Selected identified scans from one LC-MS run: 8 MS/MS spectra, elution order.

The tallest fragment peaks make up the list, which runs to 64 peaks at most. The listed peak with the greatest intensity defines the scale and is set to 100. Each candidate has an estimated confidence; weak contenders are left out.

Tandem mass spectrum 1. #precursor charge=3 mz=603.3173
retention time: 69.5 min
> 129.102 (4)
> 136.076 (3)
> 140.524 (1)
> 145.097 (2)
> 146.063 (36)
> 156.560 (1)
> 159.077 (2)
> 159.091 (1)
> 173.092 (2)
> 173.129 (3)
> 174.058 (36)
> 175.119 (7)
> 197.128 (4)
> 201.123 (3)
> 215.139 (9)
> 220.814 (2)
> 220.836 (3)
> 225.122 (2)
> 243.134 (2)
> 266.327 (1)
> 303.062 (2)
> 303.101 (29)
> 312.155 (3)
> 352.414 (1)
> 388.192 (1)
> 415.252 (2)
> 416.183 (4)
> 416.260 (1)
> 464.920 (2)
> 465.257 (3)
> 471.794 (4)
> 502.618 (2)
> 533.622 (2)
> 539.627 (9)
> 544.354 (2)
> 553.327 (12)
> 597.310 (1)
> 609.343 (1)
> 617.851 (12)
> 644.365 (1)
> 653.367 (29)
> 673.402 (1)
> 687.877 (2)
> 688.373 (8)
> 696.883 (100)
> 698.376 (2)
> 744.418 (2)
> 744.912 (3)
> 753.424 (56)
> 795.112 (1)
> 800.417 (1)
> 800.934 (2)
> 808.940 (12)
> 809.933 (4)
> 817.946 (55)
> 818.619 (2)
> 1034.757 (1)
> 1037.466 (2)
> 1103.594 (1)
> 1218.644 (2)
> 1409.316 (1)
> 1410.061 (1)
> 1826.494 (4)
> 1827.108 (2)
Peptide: [+42.0106]-MELSAEYLREKLQR
Confidence: confident
PTMs: acetylation on the N-terminus | Mass error: +0.1 ppm | Protein: BolA-like protein 2 (BOLA2, Q9H3K6) | Order taken from the database: L12-Q13
Marked peaks: y11^2+ 696.883, y12^2+ 753.424, y13^2+ 817.946, b1 174.058, a1 146.063, y10^2+ 653.367, b2 303.101, y9^2+ 617.851, y13-H2O^2+ 808.940, y8^2+ 553.327, EL-CO internal 215.139, y11-NH3^2+ 688.373, y1 175.119, y7^2+ 471.794, b3 416.183, Y immonium 136.076, LS-CO internal 173.129, y12-NH3^2+ 744.912, LS internal 201.123, y11^3+ M+1 465.257, EL-H2O internal 225.122, y11^3+ 464.920, SA internal 159.077, y6^2+ 415.252, y12-H2O^2+ 744.418, y11-H2O^2+ 687.877, y4 544.354, EL internal 243.134, y12^3+ 502.618, y3 416.260, y5 673.402, y10-H2O^2+ 644.365, a3 388.192, parent-H2O^3+ 597.310

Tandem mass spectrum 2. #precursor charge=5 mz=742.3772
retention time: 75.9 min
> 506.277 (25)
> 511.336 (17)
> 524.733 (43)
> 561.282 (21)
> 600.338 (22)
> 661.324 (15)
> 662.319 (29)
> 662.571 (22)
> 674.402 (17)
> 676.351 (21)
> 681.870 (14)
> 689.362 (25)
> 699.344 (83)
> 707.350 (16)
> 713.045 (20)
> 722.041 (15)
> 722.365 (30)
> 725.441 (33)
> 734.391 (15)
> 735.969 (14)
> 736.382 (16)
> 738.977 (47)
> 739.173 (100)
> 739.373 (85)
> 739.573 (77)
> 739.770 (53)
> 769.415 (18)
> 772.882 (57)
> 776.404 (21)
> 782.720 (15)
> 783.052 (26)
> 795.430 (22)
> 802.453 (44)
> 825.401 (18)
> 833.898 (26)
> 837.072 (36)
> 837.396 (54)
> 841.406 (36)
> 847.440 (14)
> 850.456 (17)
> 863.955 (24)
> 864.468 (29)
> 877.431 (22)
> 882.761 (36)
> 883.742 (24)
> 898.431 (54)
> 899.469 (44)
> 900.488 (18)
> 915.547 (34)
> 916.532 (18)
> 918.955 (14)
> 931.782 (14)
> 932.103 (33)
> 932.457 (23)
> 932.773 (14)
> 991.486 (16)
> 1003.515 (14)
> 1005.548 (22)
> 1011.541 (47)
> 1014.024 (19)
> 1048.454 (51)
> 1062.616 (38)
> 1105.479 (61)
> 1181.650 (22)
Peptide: RLQLYQLFHYLNHWNHFGSGYRGSSLNIMR
Confidence: probable
PTMs: none | Mass error: +0.4 ppm | Protein: Ketosamine-3-kinase (FN3KRP, Q9HA64) | Order taken from the database: R1-L4, L11-N12, G18-R30
Marked peaks: parent-NH3^5+ M+1 739.173, parent-NH3^5+ M+2 739.373, y13^2+ 699.344, parent-NH3^5+ M+3 739.573, y14^2+ 772.882, y16^2+ 898.431, parent-NH3^5+ 738.977, b6 802.453, b8 1062.616, y15^2+ 841.406, y22^3+ 882.761, y21^3+ 837.072, b7 915.547, y12-NH3^2+ 662.319, y20^3+ M+1 783.052, b13^2+ 863.955, b9-H2O 1181.650, b12^2+ 795.430, b9^2+ 600.338, b15^3+ 676.351, y15^3+ 561.282, b15^2+ 1014.024, b4 511.336, b5 674.402, y17^2+ 991.486, y20^3+ 782.720, y17^3+ 661.324, b16^3+ 722.041, y23^3+ 931.782, b10^2+ 681.870

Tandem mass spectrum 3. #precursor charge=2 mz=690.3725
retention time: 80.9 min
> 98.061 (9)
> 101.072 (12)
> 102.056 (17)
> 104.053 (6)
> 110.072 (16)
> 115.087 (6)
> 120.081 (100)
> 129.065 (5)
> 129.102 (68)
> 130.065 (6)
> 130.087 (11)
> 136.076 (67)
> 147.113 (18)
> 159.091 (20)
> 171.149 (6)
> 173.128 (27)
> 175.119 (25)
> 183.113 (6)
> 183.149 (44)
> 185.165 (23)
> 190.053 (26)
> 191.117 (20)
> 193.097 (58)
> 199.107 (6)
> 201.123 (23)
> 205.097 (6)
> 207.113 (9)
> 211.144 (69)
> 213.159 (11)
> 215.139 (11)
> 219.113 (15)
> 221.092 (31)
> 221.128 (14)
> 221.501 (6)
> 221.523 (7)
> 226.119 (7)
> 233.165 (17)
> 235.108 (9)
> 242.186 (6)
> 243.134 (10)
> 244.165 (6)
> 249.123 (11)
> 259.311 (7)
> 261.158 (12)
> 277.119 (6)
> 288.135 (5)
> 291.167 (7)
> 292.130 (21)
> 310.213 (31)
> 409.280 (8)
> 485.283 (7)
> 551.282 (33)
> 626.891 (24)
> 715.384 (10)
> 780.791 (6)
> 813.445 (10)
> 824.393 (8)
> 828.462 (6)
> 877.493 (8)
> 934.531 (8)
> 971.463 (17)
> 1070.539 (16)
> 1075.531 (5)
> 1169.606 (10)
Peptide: PLVVFCGLPYSGK
Confidence: confident
PTMs: none | Mass error: -1.0 ppm | Protein: Protein KTI12 homolog (KTI12, Q96EK9) | Order taken from the database: P1-L2, C6-L8, P9-Y10, S11-G12
Marked peaks: F immonium 120.081, b2 211.144, y1-H2O 129.102, Y immonium 136.076, a2 183.149, y5 551.282, b3 310.213, y1 147.113, y9 971.463, y10 1070.539, y1-NH3 130.087, y11 1169.606, y8 824.393, b4 409.280, y3 291.167

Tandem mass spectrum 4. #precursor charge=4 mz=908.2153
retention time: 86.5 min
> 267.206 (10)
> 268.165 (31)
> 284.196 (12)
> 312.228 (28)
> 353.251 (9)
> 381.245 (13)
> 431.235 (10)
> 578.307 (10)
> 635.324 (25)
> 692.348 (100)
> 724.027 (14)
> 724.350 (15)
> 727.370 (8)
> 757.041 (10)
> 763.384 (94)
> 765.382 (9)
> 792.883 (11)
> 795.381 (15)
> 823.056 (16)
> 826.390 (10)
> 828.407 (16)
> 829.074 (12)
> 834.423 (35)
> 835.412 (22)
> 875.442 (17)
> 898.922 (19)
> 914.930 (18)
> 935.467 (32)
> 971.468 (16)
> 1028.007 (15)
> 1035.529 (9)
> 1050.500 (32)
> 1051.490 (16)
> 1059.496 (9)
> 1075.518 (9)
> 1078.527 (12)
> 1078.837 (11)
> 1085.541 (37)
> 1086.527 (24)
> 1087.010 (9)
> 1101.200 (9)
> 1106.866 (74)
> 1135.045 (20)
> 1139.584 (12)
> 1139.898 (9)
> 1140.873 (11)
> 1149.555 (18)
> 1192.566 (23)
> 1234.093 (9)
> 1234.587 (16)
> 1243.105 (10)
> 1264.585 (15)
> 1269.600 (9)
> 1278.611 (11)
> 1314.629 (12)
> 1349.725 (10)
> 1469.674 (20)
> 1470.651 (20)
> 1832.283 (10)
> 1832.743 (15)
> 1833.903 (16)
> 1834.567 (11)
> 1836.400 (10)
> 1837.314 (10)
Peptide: LVVPGLLGSMALSNHYRSEDLLDVDTAAGGFQQR
Confidence: probable
PTMs: none | Mass error: +0.4 ppm | Protein: F-box only protein 3 (FBXO3, Q9UK99) | Order taken from the database: L1-V2, P4-L7, G8-L22, Q32-R34
Marked peaks: y6 692.348, y7 763.384, y31^3+ 1106.866, y8 834.423, y10 1050.500, y9 935.467, PGL internal 268.165, b3 312.228, y5 635.324, y27^2+ 1469.674, y11 1149.555, y12 1264.585, GLL internal 284.196, y3 431.235, y4 578.307, y32^3+ 1139.898

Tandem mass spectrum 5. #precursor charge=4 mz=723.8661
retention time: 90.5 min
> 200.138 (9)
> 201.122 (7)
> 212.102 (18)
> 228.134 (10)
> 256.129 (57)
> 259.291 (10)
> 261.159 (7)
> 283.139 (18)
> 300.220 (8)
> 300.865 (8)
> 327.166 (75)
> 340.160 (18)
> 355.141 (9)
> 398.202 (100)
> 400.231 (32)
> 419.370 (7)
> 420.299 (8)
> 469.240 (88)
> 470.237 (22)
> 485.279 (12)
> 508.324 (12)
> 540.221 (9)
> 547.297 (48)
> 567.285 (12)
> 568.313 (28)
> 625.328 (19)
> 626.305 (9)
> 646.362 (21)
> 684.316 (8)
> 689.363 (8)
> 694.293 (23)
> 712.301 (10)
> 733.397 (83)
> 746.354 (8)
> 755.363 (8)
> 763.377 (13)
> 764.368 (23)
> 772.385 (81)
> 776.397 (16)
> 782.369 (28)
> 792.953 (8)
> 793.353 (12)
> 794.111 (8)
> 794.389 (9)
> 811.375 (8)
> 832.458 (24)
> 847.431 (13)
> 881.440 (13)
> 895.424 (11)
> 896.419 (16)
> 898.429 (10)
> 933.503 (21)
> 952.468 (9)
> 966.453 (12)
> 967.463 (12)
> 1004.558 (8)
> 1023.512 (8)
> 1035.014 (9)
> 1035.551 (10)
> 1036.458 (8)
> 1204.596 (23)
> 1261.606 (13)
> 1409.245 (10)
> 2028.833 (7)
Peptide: [+42.0106]-AAAAAAVGPGAGGAGSAVPGGAGPCATVSVFPGAR
Confidence: probable
PTMs: acetylation on the N-terminus | Mass error: +0.2 ppm | Protein: Histone-arginine methyltransferase CARM1 (CARM1, Q86X55) | Order taken from the database: A1-A3, P9-V18, P19-C25, P32-R35
Marked peaks: b5 398.202, b6 469.240, y7 733.397, y17^2+ 772.385, b4 327.166, b3 256.129, y5 547.297, y4 400.231, b7 568.313, y8 832.458, y9 933.503, y6 646.362, b8 625.328, GPGA internal 283.139, PGAGG internal 340.160, GPG internal 212.102, y17-H2O^2+ 763.377, a3 228.134, y10 1004.558, TV internal 201.122

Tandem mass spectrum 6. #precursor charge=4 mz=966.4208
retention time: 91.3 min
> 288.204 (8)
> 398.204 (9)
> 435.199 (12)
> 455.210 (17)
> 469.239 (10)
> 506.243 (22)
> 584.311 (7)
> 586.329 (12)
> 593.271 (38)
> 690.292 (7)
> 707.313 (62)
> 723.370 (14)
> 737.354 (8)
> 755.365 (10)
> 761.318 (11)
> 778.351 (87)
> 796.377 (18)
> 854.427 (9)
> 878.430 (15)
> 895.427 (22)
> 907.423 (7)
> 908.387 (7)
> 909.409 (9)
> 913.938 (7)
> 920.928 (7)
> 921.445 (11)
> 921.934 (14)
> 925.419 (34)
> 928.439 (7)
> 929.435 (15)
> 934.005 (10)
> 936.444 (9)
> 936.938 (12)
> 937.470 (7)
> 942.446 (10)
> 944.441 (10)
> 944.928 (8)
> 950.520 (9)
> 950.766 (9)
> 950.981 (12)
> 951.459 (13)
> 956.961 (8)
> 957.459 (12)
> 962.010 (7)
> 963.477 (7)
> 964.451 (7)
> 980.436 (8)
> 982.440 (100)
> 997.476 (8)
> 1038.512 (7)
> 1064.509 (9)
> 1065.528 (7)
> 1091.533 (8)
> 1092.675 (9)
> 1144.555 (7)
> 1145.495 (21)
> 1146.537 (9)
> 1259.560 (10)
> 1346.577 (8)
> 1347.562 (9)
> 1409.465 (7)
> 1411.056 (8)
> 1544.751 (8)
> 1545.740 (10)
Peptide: EACPELDYFVVFSSVSCGRGNAGQSNYGFANSAMER
Confidence: probable
PTMs: none | Mass error: -7.3 ppm | Protein: Fatty acid synthase (FASN, P49327) | Order taken from the database: E1-Q24, S25-N26, M34-R36
Marked peaks: y9 982.440, y7 778.351, y6 707.313, y5 593.271, y8 925.419, y4 506.243, y10 1145.495, PELD internal 455.210, y3 435.199, y7-NH3 761.318, y12 1346.577, y6-NH3 690.292, y8-NH3 908.387

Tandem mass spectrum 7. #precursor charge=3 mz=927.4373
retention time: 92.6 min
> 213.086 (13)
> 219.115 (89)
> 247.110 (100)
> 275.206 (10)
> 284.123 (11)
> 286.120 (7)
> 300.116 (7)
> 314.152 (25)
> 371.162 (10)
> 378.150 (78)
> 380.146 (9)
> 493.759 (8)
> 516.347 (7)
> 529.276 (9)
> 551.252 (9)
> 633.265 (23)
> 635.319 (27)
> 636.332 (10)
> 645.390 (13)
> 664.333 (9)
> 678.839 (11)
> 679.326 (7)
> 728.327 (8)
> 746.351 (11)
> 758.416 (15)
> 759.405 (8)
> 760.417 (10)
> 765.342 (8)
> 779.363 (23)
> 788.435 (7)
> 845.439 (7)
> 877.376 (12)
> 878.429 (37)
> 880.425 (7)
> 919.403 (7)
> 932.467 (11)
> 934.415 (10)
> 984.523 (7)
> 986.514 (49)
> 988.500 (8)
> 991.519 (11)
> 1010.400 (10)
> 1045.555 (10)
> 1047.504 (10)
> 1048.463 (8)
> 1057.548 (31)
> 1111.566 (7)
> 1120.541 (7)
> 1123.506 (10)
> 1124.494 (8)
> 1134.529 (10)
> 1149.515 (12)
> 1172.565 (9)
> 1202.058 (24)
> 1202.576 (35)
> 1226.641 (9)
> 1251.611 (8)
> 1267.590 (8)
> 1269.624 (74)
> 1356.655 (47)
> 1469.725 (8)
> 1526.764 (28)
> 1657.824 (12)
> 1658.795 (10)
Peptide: M[+15.9949]VMPSWFDLMGLSPDAPEDEAGIKK
Confidence: confident
PTMs: oxidation on M1 | Mass error: -0.2 ppm | Protein: Acyl-protein thioesterase 2 (LYPLA2, O95372) | Order taken from the database: M1-V2, P4-D8, P17-E18, A21-I23
Marked peaks: b2 247.110, a2 219.115, b3 378.150, y12 1269.624, y9 986.514, y13 1356.655, y10 1057.548, y15 1526.764, y12^2+ 635.319, b3-CH4SO 314.152, y22^2+ 1202.058, PSWFD internal 633.265, y6 645.390, PD internal 213.086, b7-H2O 877.376, y16 1657.824, y13^2+ 678.839, PDA internal 284.123, PSWFDL internal 746.351, b9 1123.506, y2 275.206, y7 760.417, b8 1010.400, y10^2+ 529.276, y11 1172.565, y23^2+ 1267.590, y9^2+ 493.759, y12-H2O 1251.611, y14 1469.725, SPD internal 300.116, y5 516.347

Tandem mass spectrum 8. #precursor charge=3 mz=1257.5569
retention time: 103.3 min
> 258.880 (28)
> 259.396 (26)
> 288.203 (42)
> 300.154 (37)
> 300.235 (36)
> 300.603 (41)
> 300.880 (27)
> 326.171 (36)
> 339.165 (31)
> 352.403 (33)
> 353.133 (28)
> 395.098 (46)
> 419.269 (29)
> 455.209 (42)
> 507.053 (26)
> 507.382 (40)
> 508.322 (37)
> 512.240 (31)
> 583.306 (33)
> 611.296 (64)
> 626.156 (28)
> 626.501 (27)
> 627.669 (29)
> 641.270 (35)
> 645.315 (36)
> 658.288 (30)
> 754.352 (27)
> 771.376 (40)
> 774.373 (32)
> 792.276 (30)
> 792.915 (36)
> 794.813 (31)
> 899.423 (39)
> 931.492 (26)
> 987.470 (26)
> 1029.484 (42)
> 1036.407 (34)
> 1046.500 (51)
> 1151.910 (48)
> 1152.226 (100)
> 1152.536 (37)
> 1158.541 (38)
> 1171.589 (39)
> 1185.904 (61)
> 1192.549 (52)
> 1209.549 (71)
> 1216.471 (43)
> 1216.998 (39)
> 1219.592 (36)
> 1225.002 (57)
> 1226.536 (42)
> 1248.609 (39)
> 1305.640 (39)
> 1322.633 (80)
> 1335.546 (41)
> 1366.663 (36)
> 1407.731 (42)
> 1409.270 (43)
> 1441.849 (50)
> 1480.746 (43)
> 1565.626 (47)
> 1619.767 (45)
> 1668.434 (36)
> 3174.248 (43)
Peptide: NGIQNMLQFYIPEVEGVEQVM[+15.9949]DDESDEKEANSP
Confidence: probable
PTMs: oxidation on M21 | Mass error: -3.2 ppm | Protein: NFU1 iron-sulfur cluster scaffold homolog, mitochondrial (NFU1, Q9UMS0) | Order taken from the database: N1-M6, P12-D26, K28-P33
Marked peaks: b11 1322.633, b10 1209.549, PEVEGV internal 611.296, y22^2+ 1225.002, b10-NH3 1192.549, b9 1046.500, y22-NH3^2+ 1216.471, b9-NH3 1029.484, PEVE internal 455.209, b7 771.376, b8 899.423, b11-NH3 1305.640, y6 645.315, PEV internal 326.171, b6-NH3 641.270, y7 774.373, b6 658.288, b7-NH3 754.352

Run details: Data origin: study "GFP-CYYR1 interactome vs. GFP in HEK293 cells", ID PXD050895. The sample analysed here came from Homo sapiens. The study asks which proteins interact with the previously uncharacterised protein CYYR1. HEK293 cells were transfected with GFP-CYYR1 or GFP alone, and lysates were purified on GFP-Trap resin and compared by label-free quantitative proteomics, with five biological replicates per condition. Peptides were produced with trypsin as the protease. Instrument and fragmentation method: Q Exactive HF-X, HCD.